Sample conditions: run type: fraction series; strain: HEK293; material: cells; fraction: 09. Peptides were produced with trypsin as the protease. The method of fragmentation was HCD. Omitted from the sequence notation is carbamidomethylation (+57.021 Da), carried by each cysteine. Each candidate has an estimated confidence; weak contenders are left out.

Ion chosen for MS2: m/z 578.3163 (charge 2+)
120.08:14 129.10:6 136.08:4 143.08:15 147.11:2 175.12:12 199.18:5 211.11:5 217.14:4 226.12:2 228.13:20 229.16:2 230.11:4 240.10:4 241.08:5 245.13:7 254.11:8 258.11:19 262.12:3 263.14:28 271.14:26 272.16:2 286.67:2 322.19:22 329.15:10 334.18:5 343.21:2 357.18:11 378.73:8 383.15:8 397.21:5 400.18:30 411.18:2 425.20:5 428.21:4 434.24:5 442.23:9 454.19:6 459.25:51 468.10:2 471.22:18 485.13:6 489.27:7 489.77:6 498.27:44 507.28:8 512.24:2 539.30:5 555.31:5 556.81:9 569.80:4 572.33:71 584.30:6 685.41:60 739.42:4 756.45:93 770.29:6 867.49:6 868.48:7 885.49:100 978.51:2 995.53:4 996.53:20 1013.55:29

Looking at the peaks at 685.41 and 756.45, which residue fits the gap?
Gap of 71.04 observed, consistent with residue mass 71.04 for alanine (A).

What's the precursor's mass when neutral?
Computed: 1154.618 Da. Method: (m/z − 1.00728) × 2.

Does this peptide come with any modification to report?
Yes, the peptide has carbamylation on the N-terminus.

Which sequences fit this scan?
(carb)-VQEAIIHFR (very high)

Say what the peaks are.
[(120.08, "F immonium"), (143.08, "b1"), (175.12, "y1"), (230.11, "int. QE-CO"), (240.10, "int. QE-H2O"), (254.11, "b2-NH3"), (258.11, "int. QE"), (271.14, "b2"), (286.67, "y4^2"), (322.19, "y2"), (329.15, "int. QEA"), (343.21, "y5^2"), (378.73, "y6^2"), (383.15, "b3-NH3"), (400.18, "b3"), (434.24, "y7-H2O^2"), (442.23, "int. QEAI"), (454.19, "b4-NH3"), (459.25, "y3"), (471.22, "b4"), (498.27, "y8-H2O^2"), (507.28, "y8^2"), (555.31, "y4-NH3"), (569.80, "prec-NH3^2"), (572.33, "y4"), (584.30, "b5"), (685.41, "y5"), (739.42, "y6-NH3"), (756.45, "y6"), (867.49, "y7-H2O"), (868.48, "y7-H2O M+1"), (885.49, "y7"), (996.53, "y8-NH3"), (1013.55, "y8")]

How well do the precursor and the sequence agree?
The calculated m/z equals 578.3171; accordingly, the error equals -1.4 ppm.

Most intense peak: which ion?
The peak at m/z 885.49 is y7: the last 7 residues (EAIIHFR), charge 1+.

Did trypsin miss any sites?
No.

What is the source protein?
Anaphase-promoting complex subunit 7 (ANAPC7, Q9UJX3), residues 355 to 363.